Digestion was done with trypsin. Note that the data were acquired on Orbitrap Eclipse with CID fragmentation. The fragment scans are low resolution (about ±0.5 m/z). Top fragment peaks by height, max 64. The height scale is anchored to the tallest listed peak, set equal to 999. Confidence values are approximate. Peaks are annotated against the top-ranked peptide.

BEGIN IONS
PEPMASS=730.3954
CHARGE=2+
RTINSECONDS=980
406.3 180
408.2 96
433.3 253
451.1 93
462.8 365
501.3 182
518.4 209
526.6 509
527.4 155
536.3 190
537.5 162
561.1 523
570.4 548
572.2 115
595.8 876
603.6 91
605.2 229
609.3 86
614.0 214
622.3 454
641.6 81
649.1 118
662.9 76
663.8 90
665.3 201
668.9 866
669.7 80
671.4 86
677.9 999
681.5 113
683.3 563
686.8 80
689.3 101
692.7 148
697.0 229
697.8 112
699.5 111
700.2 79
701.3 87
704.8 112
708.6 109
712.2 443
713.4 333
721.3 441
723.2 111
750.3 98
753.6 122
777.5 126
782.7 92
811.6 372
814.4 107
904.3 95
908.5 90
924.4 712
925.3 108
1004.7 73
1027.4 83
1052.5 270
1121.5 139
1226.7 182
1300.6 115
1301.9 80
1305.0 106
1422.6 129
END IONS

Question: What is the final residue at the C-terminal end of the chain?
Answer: S, serine.

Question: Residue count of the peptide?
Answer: It contains 10 residues.

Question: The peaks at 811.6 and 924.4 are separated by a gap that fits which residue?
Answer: Measured gap 112.8 versus residue mass 113.1: a match to leucine or isoleucine (L/I).

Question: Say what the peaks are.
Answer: y_4 408.2 | b_1 433.3 | b_5(2+) 462.8 | y_5 536.3 | b_2 570.4 | y_6 649.1 | b_9(2+) 677.9 | b_3 683.3 | p-18(2+) 721.3 | y_7 777.5 | b_4 811.6 | b_5 924.4 | b_5 13C 925.3 | y_9 1027.4 | b_6 1052.5 | b_8 1226.7

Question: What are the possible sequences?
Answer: [+304.2071]-QHLQIQSSQS (confidence 99%)

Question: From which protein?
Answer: Glycine N-acyltransferase (Glyat, Q91XE0), residues 100 to 109 (shared; other genes: 2).